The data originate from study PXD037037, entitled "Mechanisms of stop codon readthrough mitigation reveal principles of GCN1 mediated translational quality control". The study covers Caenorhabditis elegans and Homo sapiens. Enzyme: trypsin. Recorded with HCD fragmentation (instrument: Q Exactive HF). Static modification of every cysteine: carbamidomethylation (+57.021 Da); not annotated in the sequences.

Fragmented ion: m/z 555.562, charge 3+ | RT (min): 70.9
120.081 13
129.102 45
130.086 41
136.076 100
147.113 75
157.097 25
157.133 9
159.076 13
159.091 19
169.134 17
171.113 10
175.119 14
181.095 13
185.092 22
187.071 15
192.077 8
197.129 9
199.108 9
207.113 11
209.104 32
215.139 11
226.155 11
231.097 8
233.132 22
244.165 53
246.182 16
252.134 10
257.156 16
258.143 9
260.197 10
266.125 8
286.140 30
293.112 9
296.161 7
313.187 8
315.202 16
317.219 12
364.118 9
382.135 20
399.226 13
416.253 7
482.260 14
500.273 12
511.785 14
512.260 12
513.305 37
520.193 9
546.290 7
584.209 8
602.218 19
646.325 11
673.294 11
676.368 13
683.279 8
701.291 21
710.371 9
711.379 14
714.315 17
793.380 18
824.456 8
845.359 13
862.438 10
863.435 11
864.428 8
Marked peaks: y1+ +R at 175.12, y4+ +HAE at 512.26, y6+ +SD at 714.32, y7+ +M at 845.36, b2-CH4SO+ at 197.13, a2+ at 233.13, immonium W at 159.09
Putative IDs:
1. M[Oxidation]LEDEWMSDHAER (75%)
2. MLEDEWM[Oxidation]SDHAER (10%)
Species: Caenorhabditis elegans; Precursor neutral mass: 1663.664 Da